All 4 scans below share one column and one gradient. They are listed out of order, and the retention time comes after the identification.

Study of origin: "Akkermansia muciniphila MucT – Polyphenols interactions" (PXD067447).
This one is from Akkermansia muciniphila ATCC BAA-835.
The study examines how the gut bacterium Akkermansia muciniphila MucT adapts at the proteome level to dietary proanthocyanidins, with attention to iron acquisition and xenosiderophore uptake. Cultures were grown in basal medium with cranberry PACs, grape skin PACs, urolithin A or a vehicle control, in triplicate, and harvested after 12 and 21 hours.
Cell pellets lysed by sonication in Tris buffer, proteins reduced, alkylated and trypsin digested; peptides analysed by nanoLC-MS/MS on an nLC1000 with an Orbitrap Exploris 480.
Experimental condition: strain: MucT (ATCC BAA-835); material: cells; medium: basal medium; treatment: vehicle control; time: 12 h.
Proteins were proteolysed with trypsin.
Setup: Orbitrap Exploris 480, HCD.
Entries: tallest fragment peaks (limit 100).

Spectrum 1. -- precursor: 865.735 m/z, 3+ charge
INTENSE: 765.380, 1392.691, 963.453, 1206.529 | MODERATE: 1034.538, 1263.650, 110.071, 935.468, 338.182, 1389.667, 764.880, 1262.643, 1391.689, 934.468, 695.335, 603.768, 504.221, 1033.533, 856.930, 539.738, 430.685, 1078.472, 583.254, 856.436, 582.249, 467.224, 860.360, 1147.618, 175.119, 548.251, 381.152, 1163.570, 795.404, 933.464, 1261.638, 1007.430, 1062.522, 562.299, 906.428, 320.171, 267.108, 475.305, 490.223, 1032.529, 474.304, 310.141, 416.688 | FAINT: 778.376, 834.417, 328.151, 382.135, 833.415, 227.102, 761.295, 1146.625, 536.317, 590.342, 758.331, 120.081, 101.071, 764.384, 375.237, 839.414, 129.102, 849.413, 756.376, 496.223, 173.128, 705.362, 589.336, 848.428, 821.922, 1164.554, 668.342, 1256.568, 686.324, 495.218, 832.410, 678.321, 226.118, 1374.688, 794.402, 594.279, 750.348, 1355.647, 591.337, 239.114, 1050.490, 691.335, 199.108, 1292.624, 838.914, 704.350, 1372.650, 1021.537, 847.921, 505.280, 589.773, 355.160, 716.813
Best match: HEQHGGDVFAQPETVGGASEGPFNK (99%)
Ion assignments: 505.280 -> y4 | 562.299 -> y5 | 691.335 -> y6 | 778.376 -> y7 | 849.413 -> y8 | 906.428 -> y9 | 963.453 -> y10 | 1062.522 -> y11 | 1163.570 -> y12 | 1292.624 -> y13 | 1389.667 -> y14 | 695.335 -> y14++ | 267.108 -> b2 | 761.295 -> b7 | 381.152 -> b7++ | 860.360 -> b8 | 430.685 -> b8++ | 1007.430 -> b9 | 504.221 -> b9++ | 1078.472 -> b10 | 539.738 -> b10++ | 1206.529 -> b11 | 603.768 -> b11++ | 716.813 -> b13++ | 129.102 -> y1-H2O | 1372.650 -> y14-NH3 | 686.324 -> y14-H2O++ | 495.218 -> b9-H2O++ | 758.331 -> b14-H2O++ | 239.114 -> a2 | 310.141 -> internal PET-H2O | 328.151 -> internal PET | 355.160 -> internal QPE | 101.071 -> immonium Q | 110.071 -> immonium H | 120.081 -> immonium F
RT: 23.3 min

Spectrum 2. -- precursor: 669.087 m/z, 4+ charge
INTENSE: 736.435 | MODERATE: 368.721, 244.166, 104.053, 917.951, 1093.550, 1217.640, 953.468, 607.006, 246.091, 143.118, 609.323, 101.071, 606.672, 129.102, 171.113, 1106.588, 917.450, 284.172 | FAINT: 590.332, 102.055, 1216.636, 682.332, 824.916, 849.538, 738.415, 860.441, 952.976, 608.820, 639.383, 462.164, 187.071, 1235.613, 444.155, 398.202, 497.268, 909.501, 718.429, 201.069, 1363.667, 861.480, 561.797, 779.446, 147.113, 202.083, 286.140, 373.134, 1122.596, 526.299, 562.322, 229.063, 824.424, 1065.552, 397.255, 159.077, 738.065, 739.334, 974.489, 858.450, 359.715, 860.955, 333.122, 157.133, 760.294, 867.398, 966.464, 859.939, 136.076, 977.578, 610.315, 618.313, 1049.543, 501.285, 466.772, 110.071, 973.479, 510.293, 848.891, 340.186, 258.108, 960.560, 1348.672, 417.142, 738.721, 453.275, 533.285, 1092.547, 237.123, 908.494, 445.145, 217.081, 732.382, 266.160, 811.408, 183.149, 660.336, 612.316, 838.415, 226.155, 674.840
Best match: MNSEPSNVVKFYNGEQIPLELHK (99%)
Ion assignments: 147.113 -> y1 | 284.172 -> y2 | 397.255 -> y3 | 526.299 -> y4 | 639.383 -> y5 | 736.435 -> y6 | 368.721 -> y6++ | 977.578 -> y8 | 858.450 -> y14++ | 1106.588 -> y19++ | 738.065 -> y19+++ | 246.091 -> b2 | 333.122 -> b3 | 462.164 -> b4 | 760.294 -> b7 | 848.891 -> b15++ | 129.102 -> y1-H2O | 266.160 -> y2-H2O | 718.429 -> y6-H2O | 359.715 -> y6-H2O++ | 960.560 -> y8-NH3 | 1049.543 -> y18-NH3++ | 229.063 -> b2-NH3 | 444.155 -> b4-H2O | 340.186 -> internal PLE | 398.202 -> internal PSNV | 497.268 -> internal PSNVV | 590.332 -> internal PLELH | 101.071 -> immonium Q | 102.055 -> immonium E | 104.053 -> immonium M | 110.071 -> immonium H | 136.076 -> immonium Y
RT: 30.4 min

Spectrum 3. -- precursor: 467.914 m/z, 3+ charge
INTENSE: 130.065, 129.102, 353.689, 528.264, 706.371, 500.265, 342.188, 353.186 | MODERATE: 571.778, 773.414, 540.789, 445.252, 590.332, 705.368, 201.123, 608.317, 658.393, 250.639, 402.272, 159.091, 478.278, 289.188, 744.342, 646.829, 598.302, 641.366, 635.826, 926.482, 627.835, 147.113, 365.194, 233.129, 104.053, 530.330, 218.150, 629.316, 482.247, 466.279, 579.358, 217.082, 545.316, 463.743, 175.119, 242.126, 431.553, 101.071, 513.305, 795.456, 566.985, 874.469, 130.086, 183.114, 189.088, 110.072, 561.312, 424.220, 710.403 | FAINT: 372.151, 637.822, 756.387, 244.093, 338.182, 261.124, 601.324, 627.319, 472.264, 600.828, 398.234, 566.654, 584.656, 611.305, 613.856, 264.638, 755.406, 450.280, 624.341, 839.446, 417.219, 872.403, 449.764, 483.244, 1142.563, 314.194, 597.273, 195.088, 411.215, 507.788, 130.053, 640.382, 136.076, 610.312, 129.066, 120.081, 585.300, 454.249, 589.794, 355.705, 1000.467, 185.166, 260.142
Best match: RGQWTDQQLAAK (99%)
Ion assignments: 147.113 -> y1 | 218.150 -> y2 | 289.188 -> y3 | 402.272 -> y4 | 530.330 -> y5 | 658.393 -> y6 | 773.414 -> y7 | 874.469 -> y8 | 342.188 -> b3 | 528.264 -> b4 | 264.638 -> b4++ | 629.316 -> b5 | 744.342 -> b6 | 872.403 -> b7 | 1000.467 -> b8 | 129.102 -> y1-H2O | 130.086 -> y1-NH3 | 201.123 -> y2-NH3 | 513.305 -> y5-NH3 | 641.366 -> y6-NH3 | 755.406 -> y7-H2O | 756.387 -> y7-NH3 | 611.305 -> b5-H2O | 314.194 -> a3 | 601.324 -> a5 | 372.151 -> internal DQQ | 101.071 -> immonium Q | 159.091 -> immonium W
Probable second peptide in the scan: HGVALTPDGPMHIKNQR (4+, m/z 468.50): 175.119 -> y1 | 195.088 -> b2 | 365.194 -> b4 | 417.219 -> y3 | 478.278 -> b5 | 545.316 -> y4 | 795.456 -> y6
RT: 14.4 min

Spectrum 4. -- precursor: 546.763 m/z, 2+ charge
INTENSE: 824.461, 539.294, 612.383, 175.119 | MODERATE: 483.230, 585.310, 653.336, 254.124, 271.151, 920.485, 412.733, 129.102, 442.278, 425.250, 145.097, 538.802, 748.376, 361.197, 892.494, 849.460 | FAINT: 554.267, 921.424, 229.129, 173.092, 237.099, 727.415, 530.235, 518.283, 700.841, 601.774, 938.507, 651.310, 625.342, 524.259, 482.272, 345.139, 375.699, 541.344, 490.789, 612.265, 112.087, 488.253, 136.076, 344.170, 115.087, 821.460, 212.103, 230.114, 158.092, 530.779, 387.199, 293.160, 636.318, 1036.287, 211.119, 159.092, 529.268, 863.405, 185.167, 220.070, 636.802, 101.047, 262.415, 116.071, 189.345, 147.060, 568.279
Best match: TAGDYPGQAGR (90%)
Ion assignments: 175.119 -> y1 | 488.253 -> y5 | 585.310 -> y6 | 293.160 -> y6++ | 748.376 -> y7 | 863.405 -> y8 | 173.092 -> b2 | 230.114 -> b3 | 345.139 -> b4 | 158.092 -> y1-NH3 | 568.279 -> y6-NH3 | 212.103 -> b3-H2O | 145.097 -> a2 | 112.087 -> immonium R-NH3 | 136.076 -> immonium Y
RT: 9.7 min